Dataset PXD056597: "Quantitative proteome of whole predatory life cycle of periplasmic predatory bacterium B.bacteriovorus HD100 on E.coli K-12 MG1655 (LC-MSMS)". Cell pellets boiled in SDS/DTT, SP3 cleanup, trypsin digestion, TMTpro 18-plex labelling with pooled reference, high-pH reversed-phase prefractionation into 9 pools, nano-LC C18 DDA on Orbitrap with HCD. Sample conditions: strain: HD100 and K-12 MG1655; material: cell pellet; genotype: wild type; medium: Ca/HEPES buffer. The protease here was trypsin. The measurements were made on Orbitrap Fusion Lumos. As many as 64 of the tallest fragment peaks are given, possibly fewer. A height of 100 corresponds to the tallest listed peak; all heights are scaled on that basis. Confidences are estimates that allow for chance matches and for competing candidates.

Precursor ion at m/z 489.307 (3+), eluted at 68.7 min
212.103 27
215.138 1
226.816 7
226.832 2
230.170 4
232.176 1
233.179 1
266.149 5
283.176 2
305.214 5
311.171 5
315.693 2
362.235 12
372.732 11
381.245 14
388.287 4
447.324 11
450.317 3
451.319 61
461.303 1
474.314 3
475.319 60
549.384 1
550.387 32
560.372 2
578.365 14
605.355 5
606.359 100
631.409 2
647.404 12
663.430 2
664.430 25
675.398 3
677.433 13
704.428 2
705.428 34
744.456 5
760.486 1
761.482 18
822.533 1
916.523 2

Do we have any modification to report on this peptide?
Yes, record a TMTpro tag on the N-terminus and a TMTpro tag on K8.

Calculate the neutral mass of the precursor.
1464.899 Da, i.e. (m/z − 1.00728) × 3.

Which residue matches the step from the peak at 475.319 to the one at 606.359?
Subtraction gives 131.040, which matches the residue mass of methionine (M) (131.040).

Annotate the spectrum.
m/z 451.319: y1 +K[TMTpro]
m/z 550.387: y2 +V
m/z 664.430: y3 +N
m/z 761.482: y4 +P
m/z 381.245: y4 2+
m/z 362.235: b1 +[TMTpro]-G
m/z 475.319: b2 +L
m/z 606.359: b3 +M
m/z 705.428: b4 +V
m/z 916.523: b6 +PN
m/z 647.404: y3-NH3
m/z 744.456: y4-NH3
m/z 372.732: y4-NH3 2+
m/z 447.324: a2
m/z 578.365: a3
m/z 677.433: a4
m/z 212.103: internal-PN
m/z 311.171: internal-VPN
m/z 305.214: cleaved tag

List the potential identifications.
[TMTpro]-GLMVPNVK[TMTpro] (0.99)

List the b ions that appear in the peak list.
b1, b2, b3, b4 and b6.

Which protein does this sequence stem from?
Dihydrolipoyllysine-residue succinyltransferase component of 2-oxoglutarate dehydrogenase complex (sucB, Q6MJP1), residues 292 to 299.